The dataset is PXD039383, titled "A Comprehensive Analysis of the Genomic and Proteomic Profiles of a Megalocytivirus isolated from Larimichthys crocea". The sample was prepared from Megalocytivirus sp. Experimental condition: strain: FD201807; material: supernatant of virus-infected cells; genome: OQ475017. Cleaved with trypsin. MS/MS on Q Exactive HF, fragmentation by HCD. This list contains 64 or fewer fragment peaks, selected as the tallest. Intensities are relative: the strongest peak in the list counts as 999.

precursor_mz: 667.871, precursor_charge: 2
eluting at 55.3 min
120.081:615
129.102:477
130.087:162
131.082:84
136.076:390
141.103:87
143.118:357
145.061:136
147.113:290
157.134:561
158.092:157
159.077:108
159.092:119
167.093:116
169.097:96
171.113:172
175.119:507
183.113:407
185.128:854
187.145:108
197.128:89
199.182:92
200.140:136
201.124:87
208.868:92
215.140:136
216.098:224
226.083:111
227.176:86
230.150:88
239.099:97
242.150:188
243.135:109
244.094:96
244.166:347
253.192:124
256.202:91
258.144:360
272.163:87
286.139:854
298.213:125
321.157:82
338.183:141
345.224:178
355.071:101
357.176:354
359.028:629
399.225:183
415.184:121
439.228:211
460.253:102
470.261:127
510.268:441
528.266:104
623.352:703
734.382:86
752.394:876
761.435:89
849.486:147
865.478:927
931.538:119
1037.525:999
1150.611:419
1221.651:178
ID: LALD[+57.0215]LEIATYR
Confidence: 65%
Other contenders: LALD[+57.0215]IEIATYR [25%]
The sequence fits with Ile and with Leu.
Interpreted peaks for the first candidate:
mz,ion
175.119,y1
338.183,y2
439.228,y3
510.268,y4
623.352,y5
752.394,y6
865.478,y7
1037.525,y8
1150.611,y9
1221.651,y10
185.128,b2
298.213,b3
470.261,b4
158.092,y1-NH3
321.157,y2-NH3
734.382,y6-H2O
157.134,a2
215.140,internal-LE-CO
243.135,internal-LE
258.144,internal-LD[+57.0215]-CO
286.139,internal-LD[+57.0215]
357.176,internal-ALD[+57.0215]
399.225,internal-LD[+57.0215]L
415.184,internal-D[+57.0215]LE
528.266,internal-LD[+57.0215]LE
136.076,immonium Y